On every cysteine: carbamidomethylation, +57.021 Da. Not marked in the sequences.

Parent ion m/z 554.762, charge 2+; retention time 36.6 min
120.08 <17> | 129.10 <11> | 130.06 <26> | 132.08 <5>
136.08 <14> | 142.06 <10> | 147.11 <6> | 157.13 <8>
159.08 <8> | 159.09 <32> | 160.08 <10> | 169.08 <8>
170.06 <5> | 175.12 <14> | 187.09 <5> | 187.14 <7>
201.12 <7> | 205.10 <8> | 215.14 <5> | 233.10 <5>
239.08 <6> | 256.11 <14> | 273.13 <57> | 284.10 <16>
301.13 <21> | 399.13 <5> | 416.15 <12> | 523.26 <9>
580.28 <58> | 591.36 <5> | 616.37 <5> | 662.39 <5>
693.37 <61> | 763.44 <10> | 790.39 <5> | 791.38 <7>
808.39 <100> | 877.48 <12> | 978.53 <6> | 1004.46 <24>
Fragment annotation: 120.08 (F immonium); 159.09 (W immonium); 175.12 (y1); 273.13 (a2); 284.10 (b2-NH3); 301.13 (b2); 399.13 (b3-NH3); 416.15 (b3); 523.26 (y4); 580.28 (y5); 693.37 (y6); 790.39 (y7-H2O); 808.39 (y7)
Proposed sequence: NWDLGSNFR
Confidence in the match: 0.99
Alternatives: none
Theoretical neutral mass: 1107.5098 Da | Share of listed intensity explained: 63% | Cleavages seen: 5 of 8 | Observed mass: 1107.509 Da | Order not fixed by the main ion series: N1-W2, S6-F8

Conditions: The digestion used trypsin. Mass spectrometer Q Exactive HF, fragmentation HCD.